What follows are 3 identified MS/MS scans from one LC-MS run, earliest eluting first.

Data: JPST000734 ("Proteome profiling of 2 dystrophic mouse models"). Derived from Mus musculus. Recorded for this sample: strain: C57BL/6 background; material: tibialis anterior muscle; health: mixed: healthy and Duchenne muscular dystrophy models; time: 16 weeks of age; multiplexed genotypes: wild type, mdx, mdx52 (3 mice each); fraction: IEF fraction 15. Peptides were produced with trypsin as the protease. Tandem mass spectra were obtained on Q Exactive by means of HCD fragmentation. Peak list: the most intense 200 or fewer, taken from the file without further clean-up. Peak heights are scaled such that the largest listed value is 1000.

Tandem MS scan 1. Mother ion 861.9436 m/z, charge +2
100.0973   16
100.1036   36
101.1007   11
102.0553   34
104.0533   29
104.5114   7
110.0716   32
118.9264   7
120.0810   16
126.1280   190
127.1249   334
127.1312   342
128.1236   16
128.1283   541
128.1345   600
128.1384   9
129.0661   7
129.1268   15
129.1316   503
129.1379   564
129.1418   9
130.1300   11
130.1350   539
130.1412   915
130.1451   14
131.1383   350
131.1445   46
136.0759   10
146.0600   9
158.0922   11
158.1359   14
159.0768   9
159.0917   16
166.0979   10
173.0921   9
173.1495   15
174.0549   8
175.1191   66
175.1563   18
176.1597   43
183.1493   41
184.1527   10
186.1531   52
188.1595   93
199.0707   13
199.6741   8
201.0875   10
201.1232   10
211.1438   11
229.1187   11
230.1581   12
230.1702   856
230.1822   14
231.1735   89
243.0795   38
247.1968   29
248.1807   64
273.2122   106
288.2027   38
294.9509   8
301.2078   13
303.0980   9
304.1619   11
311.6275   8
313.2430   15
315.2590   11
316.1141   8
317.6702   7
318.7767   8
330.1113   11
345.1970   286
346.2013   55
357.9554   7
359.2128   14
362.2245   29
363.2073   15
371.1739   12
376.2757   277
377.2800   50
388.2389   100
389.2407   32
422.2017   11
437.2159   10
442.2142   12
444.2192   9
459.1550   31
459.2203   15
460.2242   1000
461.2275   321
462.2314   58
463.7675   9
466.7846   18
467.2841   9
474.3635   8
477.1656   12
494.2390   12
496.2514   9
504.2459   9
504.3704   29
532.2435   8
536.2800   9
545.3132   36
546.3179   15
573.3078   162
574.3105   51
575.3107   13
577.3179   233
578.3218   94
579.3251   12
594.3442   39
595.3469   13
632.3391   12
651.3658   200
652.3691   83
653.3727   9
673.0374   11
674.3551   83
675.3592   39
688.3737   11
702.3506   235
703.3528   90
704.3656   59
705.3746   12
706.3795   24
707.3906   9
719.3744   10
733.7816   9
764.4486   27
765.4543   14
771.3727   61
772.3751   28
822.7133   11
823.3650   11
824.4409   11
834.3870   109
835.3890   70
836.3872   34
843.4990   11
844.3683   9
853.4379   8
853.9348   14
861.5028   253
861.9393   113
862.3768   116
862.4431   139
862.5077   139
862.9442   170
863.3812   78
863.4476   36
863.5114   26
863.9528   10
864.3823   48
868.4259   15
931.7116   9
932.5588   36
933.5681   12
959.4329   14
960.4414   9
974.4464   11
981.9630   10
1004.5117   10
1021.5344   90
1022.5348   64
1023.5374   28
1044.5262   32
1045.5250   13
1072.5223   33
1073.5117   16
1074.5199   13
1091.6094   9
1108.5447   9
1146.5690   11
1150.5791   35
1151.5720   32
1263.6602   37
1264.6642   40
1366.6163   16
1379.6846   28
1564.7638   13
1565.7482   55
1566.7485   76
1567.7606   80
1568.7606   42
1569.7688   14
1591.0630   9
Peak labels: [(376.2757, "y1"), (594.3442, "y2"), (651.3658, "y3"), (764.4486, "y4"), (1021.5344, "y6"), (1150.5791, "y7"), (1263.6602, "y8"), (632.3391, "y8++"), (345.1970, "b1"), (460.2242, "b2"), (573.3078, "b3"), (702.3506, "b4"), (959.4329, "b6"), (1072.5223, "b7"), (577.3179, "y2-NH3"), (1004.5117, "y6-NH3"), (442.2142, "b2-H2O"), (844.3683, "b5-H2O"), (545.3132, "a3"), (674.3551, "a4"), (1044.5262, "a7"), (861.9393, "precursor++"), (183.1493, "internal-PL-CO"), (201.1232, "internal-DI-CO"), (211.1438, "internal-PL"), (229.1187, "internal-DI"), (371.1739, "internal-C(cam)PL"), (102.0553, "imm. E"), (159.0917, "imm. W"), (230.1702, "cleaved tag"), (126.1280, "reporter"), (127.1249, "reporter"), (127.1312, "reporter"), (128.1236, "reporter"), (128.1283, "reporter"), (128.1345, "reporter"), (128.1384, "reporter"), (129.1268, "reporter"), (129.1316, "reporter"), (129.1379, "reporter"), (129.1418, "reporter"), (130.1300, "reporter"), (130.1350, "reporter"), (130.1412, "reporter"), (130.1451, "reporter"), (131.1383, "reporter"), (131.1445, "reporter"), (184.1527, "internal-PL-CO iso1"), (231.1735, "cleaved tag iso1"), (346.2013, "b1 iso1"), (377.2800, "y1 iso1"), (461.2275, "b2 iso1"), (462.2314, "b2 iso2"), (546.3179, "a3 iso1"), (574.3105, "b3 iso1"), (575.3107, "b3 iso2"), (578.3218, "y2-NH3 iso1"), (579.3251, "y2-NH3 iso2"), (595.3469, "y2 iso1"), (652.3691, "y3 iso1"), (653.3727, "y3 iso2"), (675.3592, "a4 iso1"), (703.3528, "b4 iso1"), (765.4543, "y4 iso1"), (862.4431, "precursor++ iso1"), (862.9442, "precursor++ iso2"), (863.4476, "precursor++ iso3"), (960.4414, "b6 iso1"), (1022.5348, "y6 iso1"), (1023.5374, "y6 iso2"), (1045.5250, "a7 iso1"), (1264.6642, "y8 iso1")]
Top hit: (tmt)-DDIEC(cam)PLGW(diox)K(tmt) (90%)
Mass error: +1.5 ppm
Backbone bonds with an ion: 8 of 9
Protein: Dysferlin (Dysf, Q9ESD7)

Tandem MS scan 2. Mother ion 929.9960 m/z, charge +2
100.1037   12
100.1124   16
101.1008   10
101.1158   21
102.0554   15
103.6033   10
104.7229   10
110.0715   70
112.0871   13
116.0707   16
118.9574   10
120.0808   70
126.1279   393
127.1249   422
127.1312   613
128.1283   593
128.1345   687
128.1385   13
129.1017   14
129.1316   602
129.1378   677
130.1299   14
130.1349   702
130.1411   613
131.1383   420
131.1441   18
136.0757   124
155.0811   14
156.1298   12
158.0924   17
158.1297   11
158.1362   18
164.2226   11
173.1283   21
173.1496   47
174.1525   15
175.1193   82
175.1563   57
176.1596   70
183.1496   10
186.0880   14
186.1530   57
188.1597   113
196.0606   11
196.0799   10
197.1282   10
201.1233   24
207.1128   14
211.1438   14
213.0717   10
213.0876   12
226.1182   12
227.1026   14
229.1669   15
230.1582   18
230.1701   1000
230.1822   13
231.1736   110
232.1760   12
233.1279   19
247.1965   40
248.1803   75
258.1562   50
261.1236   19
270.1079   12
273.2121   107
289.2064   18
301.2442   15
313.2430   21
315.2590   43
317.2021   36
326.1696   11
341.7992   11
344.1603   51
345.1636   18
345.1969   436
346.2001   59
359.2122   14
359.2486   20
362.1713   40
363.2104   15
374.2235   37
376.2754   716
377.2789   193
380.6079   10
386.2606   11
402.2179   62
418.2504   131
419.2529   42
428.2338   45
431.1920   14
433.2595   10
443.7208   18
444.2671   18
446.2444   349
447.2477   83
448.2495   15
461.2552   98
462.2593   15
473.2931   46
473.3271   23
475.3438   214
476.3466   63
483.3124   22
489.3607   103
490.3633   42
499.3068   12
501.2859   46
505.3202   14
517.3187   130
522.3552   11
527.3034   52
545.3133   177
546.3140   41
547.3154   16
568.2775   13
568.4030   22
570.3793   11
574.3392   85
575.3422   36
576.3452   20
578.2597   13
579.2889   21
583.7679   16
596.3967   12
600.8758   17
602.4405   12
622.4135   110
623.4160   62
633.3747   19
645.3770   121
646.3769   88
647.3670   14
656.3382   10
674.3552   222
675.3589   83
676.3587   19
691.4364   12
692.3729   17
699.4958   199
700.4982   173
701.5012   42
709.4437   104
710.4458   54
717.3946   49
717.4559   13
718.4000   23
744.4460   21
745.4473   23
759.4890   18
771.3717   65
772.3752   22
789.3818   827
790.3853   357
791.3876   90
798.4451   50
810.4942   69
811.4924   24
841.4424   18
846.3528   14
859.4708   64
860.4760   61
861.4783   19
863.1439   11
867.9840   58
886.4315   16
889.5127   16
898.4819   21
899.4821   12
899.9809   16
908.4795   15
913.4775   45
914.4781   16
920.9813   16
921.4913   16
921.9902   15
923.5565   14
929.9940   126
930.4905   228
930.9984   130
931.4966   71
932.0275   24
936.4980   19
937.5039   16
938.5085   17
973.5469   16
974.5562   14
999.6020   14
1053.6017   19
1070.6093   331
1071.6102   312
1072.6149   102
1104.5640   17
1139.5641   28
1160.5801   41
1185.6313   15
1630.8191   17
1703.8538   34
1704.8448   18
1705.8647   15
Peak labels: [(376.2754, "y1"), (475.3438, "y2"), (622.4135, "y3"), (709.4437, "y4"), (810.4942, "y5"), (973.5469, "y6"), (1070.6093, "y7"), (1185.6313, "y8"), (345.1969, "b1"), (446.2444, "b2"), (545.3133, "b3"), (674.3552, "b4"), (789.3818, "b5"), (886.4315, "b6"), (359.2486, "y1-NH3"), (691.4364, "y4-H2O"), (428.2338, "b2-H2O"), (527.3034, "b3-H2O"), (656.3382, "b4-H2O"), (771.3717, "b5-H2O"), (317.2021, "a1"), (418.2504, "a2"), (517.3187, "a3"), (920.9813, "precursor-H2O++"), (929.9940, "precursor++"), (173.1283, "internal-TV-CO"), (201.1233, "internal-TV"), (213.0876, "internal-DP"), (233.1279, "internal-PY-CO"), (261.1236, "internal-PY"), (344.1603, "internal-PYT-H2O"), (362.1713, "internal-PYT"), (102.0554, "imm. E"), (120.0808, "imm. F"), (136.0757, "imm. Y"), (230.1701, "cleaved tag"), (126.1279, "reporter"), (127.1249, "reporter"), (127.1312, "reporter"), (128.1283, "reporter"), (128.1345, "reporter"), (128.1385, "reporter"), (129.1316, "reporter"), (129.1378, "reporter"), (130.1299, "reporter"), (130.1349, "reporter"), (130.1411, "reporter"), (131.1383, "reporter"), (131.1441, "reporter"), (231.1736, "cleaved tag iso1"), (232.1760, "cleaved tag iso2"), (345.1636, "internal-PYT-H2O iso1"), (346.2001, "b1 iso1"), (377.2789, "y1 iso1"), (419.2529, "a2 iso1"), (447.2477, "b2 iso1"), (448.2495, "b2 iso2"), (476.3466, "y2 iso1"), (546.3140, "b3 iso1"), (547.3154, "b3 iso2"), (623.4160, "y3 iso1"), (675.3589, "b4 iso1"), (676.3587, "b4 iso2"), (710.4458, "y4 iso1"), (772.3752, "b5-H2O iso1"), (790.3853, "b5 iso1"), (791.3876, "b5 iso2"), (811.4924, "y5 iso1"), (930.4905, "precursor++ iso1"), (930.9984, "precursor++ iso2"), (931.4966, "precursor++ iso3"), (974.5562, "y6 iso1"), (1071.6102, "y7 iso1"), (1072.6149, "y7 iso2")]
Top hit: (tmt)-DTVEDPYTSFVK(tmt) (99%)
Mass error: +0.5 ppm
Backbone bonds with an ion: 11 of 11
Protein: Cofilin-2 (Cfl2, P45591)
Cleavage: one end was not made by the enzyme

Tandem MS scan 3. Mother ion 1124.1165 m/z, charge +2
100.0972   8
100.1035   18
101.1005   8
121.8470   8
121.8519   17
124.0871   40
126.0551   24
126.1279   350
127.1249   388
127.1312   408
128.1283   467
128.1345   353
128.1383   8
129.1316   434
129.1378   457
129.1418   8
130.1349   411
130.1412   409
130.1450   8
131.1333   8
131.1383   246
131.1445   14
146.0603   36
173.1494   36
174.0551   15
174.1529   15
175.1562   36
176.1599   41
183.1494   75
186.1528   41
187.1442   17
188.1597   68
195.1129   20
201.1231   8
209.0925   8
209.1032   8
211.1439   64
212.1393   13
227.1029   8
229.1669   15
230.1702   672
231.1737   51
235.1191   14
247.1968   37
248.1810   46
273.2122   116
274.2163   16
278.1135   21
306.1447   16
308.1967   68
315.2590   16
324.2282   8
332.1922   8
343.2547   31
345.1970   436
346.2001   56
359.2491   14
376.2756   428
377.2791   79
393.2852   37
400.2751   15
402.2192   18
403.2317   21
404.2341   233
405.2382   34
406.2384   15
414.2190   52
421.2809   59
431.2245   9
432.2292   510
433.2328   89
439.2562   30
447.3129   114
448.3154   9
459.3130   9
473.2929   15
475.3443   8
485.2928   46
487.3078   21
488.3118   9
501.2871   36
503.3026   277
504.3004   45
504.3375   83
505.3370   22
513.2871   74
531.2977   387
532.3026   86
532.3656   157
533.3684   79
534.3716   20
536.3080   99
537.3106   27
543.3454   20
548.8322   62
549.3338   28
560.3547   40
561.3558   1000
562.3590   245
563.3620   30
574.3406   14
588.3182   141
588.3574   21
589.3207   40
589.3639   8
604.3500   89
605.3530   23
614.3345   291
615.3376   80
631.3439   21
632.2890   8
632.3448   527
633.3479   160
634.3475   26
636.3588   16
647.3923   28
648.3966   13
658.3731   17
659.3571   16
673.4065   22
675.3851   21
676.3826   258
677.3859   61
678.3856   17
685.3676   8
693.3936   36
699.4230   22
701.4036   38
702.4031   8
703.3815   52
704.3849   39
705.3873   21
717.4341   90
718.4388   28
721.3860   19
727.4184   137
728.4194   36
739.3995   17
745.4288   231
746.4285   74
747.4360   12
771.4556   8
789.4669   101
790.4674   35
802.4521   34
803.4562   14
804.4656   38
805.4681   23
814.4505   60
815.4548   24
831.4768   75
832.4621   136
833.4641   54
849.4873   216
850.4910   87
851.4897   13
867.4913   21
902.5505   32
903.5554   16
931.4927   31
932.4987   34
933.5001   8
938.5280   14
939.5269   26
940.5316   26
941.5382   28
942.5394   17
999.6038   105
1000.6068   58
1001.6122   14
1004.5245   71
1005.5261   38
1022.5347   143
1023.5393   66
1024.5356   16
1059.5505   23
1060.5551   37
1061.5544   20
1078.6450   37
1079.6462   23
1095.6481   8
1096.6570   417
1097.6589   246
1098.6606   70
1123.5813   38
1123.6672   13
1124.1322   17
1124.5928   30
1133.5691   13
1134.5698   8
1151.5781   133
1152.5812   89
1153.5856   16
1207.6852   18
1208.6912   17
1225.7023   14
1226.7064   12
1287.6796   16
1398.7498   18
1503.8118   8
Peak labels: [(376.2756, "y1"), (447.3129, "y2"), (504.3375, "y3"), (561.3558, "y4"), (676.3826, "y5"), (789.4669, "y6"), (902.5505, "y7"), (999.6038, "y8"), (1096.6570, "y9"), (548.8322, "y9++"), (1225.7023, "y10"), (345.1970, "b1"), (432.2292, "b2"), (531.2977, "b3"), (632.3448, "b4"), (745.4288, "b5"), (832.4621, "b6"), (1022.5347, "b7"), (1151.5781, "b8"), (359.2491, "y1-NH3"), (487.3078, "y3-NH3"), (543.3454, "y4-H2O"), (658.3731, "y5-H2O"), (659.3571, "y5-NH3"), (771.4556, "y6-H2O"), (1078.6450, "y9-H2O"), (1207.6852, "y10-H2O"), (604.3500, "y10-H2O++"), (1398.7498, "y11-NH3"), (414.2190, "b2-H2O"), (513.2871, "b3-H2O"), (614.3345, "b4-H2O"), (727.4184, "b5-H2O"), (814.4505, "b6-H2O"), (1004.5245, "b7-H2O"), (1133.5691, "b8-H2O"), (404.2341, "a2"), (503.3026, "a3"), (717.4341, "a5"), (804.4656, "a6"), (1123.5813, "a8"), (183.1494, "internal-PL-CO"), (195.1129, "internal-PP"), (201.1231, "internal-VT"), (209.0925, "internal-EP-H2O"), (211.1439, "internal-PL"), (227.1029, "internal-EP"), (278.1135, "internal-SW(kyn)"), (308.1967, "internal-PPL"), (324.2282, "internal-PLI"), (421.2809, "internal-PPLI"), (439.2562, "internal-PLID"), (536.3080, "internal-PPLID"), (230.1702, "cleaved tag"), (126.1279, "reporter"), (127.1249, "reporter"), (127.1312, "reporter"), (128.1283, "reporter"), (128.1345, "reporter"), (128.1383, "reporter"), (129.1316, "reporter"), (129.1378, "reporter"), (129.1418, "reporter"), (130.1349, "reporter"), (130.1412, "reporter"), (130.1450, "reporter"), (131.1333, "reporter"), (131.1383, "reporter"), (131.1445, "reporter"), (231.1737, "cleaved tag iso1"), (346.2001, "b1 iso1"), (377.2791, "y1 iso1"), (405.2382, "a2 iso1"), (406.2384, "a2 iso2"), (433.2328, "b2 iso1"), (448.3154, "y2 iso1"), (488.3118, "y3-NH3 iso1"), (505.3370, "y3 iso1"), (532.3026, "b3 iso1"), (537.3106, "internal-PPLID iso1"), (549.3338, "y9++ iso1"), (562.3590, "y4 iso1"), (563.3620, "y4 iso2"), (615.3376, "b4-H2O iso1"), (633.3479, "b4 iso1"), (634.3475, "b4 iso2"), (677.3859, "y5 iso1"), (678.3856, "y5 iso2"), (718.4388, "a5 iso1"), (728.4194, "b5-H2O iso1"), (746.4285, "b5 iso1"), (747.4360, "b5 iso2"), (790.4674, "y6 iso1"), (805.4681, "a6 iso1"), (815.4548, "b6-H2O iso1"), (833.4641, "b6 iso1"), (903.5554, "y7 iso1"), (1000.6068, "y8 iso1"), (1001.6122, "y8 iso2"), (1005.5261, "b7-H2O iso1"), (1023.5393, "b7 iso1"), (1024.5356, "b7 iso2"), (1079.6462, "y9-H2O iso1"), (1097.6589, "y9 iso1"), (1098.6606, "y9 iso2"), (1124.5928, "a8 iso1"), (1134.5698, "b8-H2O iso1"), (1152.5812, "b8 iso1"), (1153.5856, "b8 iso2"), (1208.6912, "y10-H2O iso1"), (1226.7064, "y10 iso1")]
Top hit: (tmt)-DSVTLSW(kyn)EPPLIDGGAK(tmt) (90%)
Mass error: -0.7 ppm
Backbone bonds with an ion: 16 of 16
Protein: Titin (Ttn, A2ASS6)